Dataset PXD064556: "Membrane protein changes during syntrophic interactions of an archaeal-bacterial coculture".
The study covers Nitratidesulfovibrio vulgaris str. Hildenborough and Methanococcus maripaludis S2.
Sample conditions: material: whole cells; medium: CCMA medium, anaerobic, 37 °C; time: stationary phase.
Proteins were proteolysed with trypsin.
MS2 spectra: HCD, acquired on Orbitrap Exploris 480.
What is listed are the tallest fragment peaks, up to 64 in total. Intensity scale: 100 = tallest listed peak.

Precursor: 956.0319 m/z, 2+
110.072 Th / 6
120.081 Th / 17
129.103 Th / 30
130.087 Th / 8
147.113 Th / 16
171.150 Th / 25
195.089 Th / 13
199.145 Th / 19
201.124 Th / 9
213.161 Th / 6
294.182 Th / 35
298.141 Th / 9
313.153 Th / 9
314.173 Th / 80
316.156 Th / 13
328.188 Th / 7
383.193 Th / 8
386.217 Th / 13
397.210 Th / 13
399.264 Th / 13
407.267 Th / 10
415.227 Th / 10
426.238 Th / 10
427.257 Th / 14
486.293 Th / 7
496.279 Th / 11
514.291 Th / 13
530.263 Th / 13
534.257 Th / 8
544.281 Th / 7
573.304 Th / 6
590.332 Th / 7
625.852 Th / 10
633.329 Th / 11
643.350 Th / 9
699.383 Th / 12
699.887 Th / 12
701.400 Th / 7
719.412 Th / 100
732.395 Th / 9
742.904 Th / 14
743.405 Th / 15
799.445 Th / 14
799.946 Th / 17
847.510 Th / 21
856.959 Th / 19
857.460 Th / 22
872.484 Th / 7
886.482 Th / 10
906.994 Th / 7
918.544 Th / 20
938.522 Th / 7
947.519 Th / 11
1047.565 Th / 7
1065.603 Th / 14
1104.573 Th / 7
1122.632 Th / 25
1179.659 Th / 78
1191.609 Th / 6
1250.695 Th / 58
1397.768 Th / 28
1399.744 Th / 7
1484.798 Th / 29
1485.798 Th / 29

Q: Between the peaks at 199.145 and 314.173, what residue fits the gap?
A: Gap: 115.028 | Match: aspartate (D) | Residue mass: 115.027

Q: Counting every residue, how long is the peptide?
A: It contains 18 residues.

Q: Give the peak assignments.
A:
147.113  y1
294.182  y2
407.267  y3
719.412  y6
847.510  y7
918.544  y8
1122.632  y10
1179.659  y11
590.332  y11²⁺
1250.695  y12
625.852  y12²⁺
1397.768  y13
699.383  y13²⁺
1484.798  y14
742.904  y14²⁺
799.445  y15²⁺
856.959  y16²⁺
199.145  b2
314.173  b3
427.257  b4
514.291  b5
732.395  b7
129.103  y1-H2O
130.087  y1-NH3
701.400  y6-H2O
496.279  b5-H2O
643.350  b6-H2O
171.150  a2
399.264  a4
486.293  a5
947.519  prec-NH3²⁺
201.124  int LS
313.153  int PSQ
328.188  int VDL
426.238  int PSQI
573.304  int PSQIF
120.081  imm. F
699.887  y13²⁺ M+1
743.405  y14²⁺ M+1
799.946  y15²⁺ M+1
857.460  y16²⁺ M+1
1485.798  y14 M+1

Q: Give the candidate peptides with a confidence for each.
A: VVDLSFAGGFAKPSQIFK
ID confidence: 0.99

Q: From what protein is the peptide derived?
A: Glutamate synthase domain-containing protein (DVU_0671, Q72EA7, Nitratidesulfovibrio vulgaris), residues 380 to 397.

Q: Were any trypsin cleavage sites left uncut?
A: No missed cleavages.

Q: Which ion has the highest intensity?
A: The signal at m/z 719.412 is annotated y6: the last 6 residues (PSQIFK), charge 1+.

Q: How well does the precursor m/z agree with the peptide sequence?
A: The error is +10.0 ppm, given a calculated m/z of 956.0224.